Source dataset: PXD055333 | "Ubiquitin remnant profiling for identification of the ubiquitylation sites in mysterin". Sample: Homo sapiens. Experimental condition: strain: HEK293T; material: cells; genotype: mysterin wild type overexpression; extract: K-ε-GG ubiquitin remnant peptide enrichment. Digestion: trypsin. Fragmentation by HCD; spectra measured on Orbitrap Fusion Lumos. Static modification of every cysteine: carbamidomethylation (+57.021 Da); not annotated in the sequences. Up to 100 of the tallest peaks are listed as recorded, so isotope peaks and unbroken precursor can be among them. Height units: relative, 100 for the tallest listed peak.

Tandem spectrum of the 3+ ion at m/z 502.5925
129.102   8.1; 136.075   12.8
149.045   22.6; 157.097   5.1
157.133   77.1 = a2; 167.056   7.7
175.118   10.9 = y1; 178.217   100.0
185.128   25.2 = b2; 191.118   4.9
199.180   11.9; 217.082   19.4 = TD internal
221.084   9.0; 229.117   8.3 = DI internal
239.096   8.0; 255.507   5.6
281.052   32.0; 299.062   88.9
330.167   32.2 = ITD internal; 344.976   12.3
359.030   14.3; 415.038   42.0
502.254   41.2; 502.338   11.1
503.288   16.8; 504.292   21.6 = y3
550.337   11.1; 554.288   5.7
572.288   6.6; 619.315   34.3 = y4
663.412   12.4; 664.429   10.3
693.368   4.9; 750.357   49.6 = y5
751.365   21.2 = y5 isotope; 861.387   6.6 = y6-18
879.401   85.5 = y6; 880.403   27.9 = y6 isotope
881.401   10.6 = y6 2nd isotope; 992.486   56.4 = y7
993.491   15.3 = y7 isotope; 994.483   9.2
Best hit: AITDIIEMDSK[+114.0429]R [firm, 99%]
Backbone bonds with an ion: 7 of 11 | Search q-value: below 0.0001 | Source protein: Rab5 GDP/GTP exchange factor (RABGEF1, Q9UJ41) | Taxon: Homo sapiens | Precursor neutral mass: 1504.756 Da | Residues the ladder does not order: A1-I2, T3-I5, S10-K11